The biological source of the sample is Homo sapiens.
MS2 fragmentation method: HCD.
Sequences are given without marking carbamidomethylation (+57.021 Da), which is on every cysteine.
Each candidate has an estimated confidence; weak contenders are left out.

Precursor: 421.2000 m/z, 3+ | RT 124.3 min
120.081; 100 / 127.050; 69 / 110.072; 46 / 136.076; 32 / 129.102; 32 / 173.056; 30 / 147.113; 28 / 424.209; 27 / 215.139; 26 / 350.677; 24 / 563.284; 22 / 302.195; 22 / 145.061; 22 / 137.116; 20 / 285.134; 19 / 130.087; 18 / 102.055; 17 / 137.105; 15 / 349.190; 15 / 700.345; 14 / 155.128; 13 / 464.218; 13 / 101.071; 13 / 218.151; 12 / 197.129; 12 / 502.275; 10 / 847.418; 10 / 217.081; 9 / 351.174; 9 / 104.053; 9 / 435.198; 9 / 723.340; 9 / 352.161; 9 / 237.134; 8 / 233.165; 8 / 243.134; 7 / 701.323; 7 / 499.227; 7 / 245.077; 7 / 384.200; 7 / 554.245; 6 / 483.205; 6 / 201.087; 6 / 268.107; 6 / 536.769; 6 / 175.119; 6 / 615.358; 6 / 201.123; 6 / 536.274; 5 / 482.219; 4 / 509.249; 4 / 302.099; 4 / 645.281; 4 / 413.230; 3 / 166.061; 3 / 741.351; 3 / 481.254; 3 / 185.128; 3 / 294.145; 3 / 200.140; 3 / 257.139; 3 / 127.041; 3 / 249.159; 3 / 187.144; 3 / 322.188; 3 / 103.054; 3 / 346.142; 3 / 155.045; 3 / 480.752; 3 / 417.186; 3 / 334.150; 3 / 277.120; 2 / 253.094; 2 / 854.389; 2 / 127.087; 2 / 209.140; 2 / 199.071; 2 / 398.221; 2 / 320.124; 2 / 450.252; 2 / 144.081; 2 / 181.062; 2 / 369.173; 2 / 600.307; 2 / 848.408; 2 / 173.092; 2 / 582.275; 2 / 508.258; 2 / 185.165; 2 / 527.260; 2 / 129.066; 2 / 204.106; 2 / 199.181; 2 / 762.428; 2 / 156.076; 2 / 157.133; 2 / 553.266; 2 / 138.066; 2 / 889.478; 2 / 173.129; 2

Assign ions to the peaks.
y_1 147.11
y_2 218.15
y_3 349.19
y_4 464.22
y_5 563.28
y_6 700.35
y_6++ 350.68
y_7 847.42
y_7++ 424.21
y_8++ 480.75
b_2 173.06
b_3 302.10
y_1-H2O 129.10
y_1-NH3 130.09
y_2-H2O 200.14
y_2-NH3 201.12
y_9-H2O++ 536.27
b_2-H2O 155.05
a_2 145.06
internal-HV-CO 209.14
internal-EI-CO 215.14
internal-DE-CO 217.08
internal-HV 237.13
internal-EI 243.13
internal-DE 245.08
internal-FH-CO 257.14
internal-FH 285.13
internal-VDM 346.14
internal-HVD 352.16
internal-FHV 384.20
internal-IFH 398.22
internal-HVDM 483.21
internal-FHVD 499.23
internal-EIFH 527.26
imm E 102.06
imm M 104.05
imm H 110.07
imm F 120.08

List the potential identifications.
GDEIFHVDMAK
Estimated confidence: 0.99

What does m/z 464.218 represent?
m/z 464.218 corresponds to y_4, i.e. the last 4 residues (DMAK), charge 1+.

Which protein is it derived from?
HLA class II histocompatibility antigen, DR alpha chain (HLA-DRA, P01903), residues 53 to 63.

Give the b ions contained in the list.
b2 and b3.